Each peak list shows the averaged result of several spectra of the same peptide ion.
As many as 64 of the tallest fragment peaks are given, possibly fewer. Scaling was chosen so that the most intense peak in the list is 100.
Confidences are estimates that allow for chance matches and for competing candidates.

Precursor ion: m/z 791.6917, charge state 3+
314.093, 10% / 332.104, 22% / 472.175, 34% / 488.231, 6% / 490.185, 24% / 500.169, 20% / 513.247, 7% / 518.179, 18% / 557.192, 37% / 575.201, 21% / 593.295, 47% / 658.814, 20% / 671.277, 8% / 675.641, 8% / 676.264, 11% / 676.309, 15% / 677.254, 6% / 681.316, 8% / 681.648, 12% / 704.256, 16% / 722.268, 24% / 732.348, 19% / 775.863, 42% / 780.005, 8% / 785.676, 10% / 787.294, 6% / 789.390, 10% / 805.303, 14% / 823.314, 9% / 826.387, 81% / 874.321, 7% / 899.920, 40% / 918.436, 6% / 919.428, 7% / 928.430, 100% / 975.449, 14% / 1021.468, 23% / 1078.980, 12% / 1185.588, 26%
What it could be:
* ESDWGFTSFMPLGELYNHSR	firm, 99%
Calculated mass: 2372.0532 Da; Bonds covered: 14 of 19; Order taken from the database: E1-S2, P11-L12, N17-R20
Fragment ions:
b3-H2O: 314.093
b3: 332.104
y8++: 488.231
a4: 490.185
b4-H2O: 500.169
y4: 513.247
b4: 518.179
b5-H2O: 557.192
b5: 575.201
y10++: 593.295
y11++: 658.814
y5: 676.309
y17+++: 681.316
y17+++ iso1: 681.648
b6-H2O: 704.256
b6: 722.268
y12++: 732.348
y13++: 775.863
parent-H2O+++: 785.676
y6: 789.390
b7-H2O: 805.303
b7: 823.314
y14++: 826.387
y15++: 899.920
y7: 918.436
y16-H2O++: 919.428
y16++: 928.430
y8: 975.449
y17++: 1021.468
y18++: 1078.980
y10: 1185.588

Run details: The analysed material came from Zea mays. Fragmentation technique: CID.